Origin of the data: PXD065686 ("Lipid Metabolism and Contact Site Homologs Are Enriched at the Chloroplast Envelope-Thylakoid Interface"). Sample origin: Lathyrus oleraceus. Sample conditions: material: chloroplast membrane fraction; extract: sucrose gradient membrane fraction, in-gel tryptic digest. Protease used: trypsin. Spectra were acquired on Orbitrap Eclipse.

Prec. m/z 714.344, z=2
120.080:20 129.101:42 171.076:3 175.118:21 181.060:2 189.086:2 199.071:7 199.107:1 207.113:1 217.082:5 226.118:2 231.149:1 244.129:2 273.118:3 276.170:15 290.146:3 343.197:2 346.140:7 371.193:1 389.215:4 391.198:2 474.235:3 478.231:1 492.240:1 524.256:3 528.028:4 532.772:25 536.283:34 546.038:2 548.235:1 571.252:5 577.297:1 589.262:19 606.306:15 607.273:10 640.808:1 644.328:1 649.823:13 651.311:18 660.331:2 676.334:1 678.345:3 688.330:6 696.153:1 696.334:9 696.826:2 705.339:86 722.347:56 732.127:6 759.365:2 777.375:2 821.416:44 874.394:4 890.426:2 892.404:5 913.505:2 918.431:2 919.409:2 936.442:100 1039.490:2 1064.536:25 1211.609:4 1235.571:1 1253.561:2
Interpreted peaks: y1+ = 175.118 | y2+ = 290.146 | y3+ = 389.215 | y4+ = 536.283 | y5+ = 651.311 | y6+ = 722.347 | y7+ = 821.416 | y8+ = 936.442 | y9+ = 1064.536 | y9++ = 532.772 | y10+ = 1211.609 | y10++ = 606.306 | y11++ = 649.823 | b2+ = 217.082 | b4+ = 492.240 | b5+ = 607.273 | b7+ = 777.375 | b8+ = 892.404 | b11+ = 1253.561 | y2-NH3+ = 273.118 | y8-H2O+ = 918.431 | y8-NH3+ = 919.409 | y9-NH3++ = 524.256 | b2-H2O+ = 199.071 | b3-H2O+ = 346.140 | b4-H2O+ = 474.235 | b5-H2O+ = 589.262 | b6-H2O+ = 688.330 | b7-H2O+ = 759.365 | b8-H2O+ = 874.394 | a2+ = 189.086 | precursor-H2O++ = 705.339 | int(KD) = 244.129 | int(FK) = 276.170 | int(KDV) = 343.197 | int(FKD) = 391.198 | int(SFKD) = 478.231 | immonium F = 120.080
Best hit: ESFKDVADFVDR [99%]
Modified residues: none
Molecular formula: C63H94N16O22
Intensity explained: 85%
Protein match: Probable sodium/metabolite cotransporter BASS4, chloroplastic (KIW84_062931, A0A9D4W844)
Taxon: Pisum sativum
Precursor neutral mass: 1426.673 Da
Residues the ladder does not order: none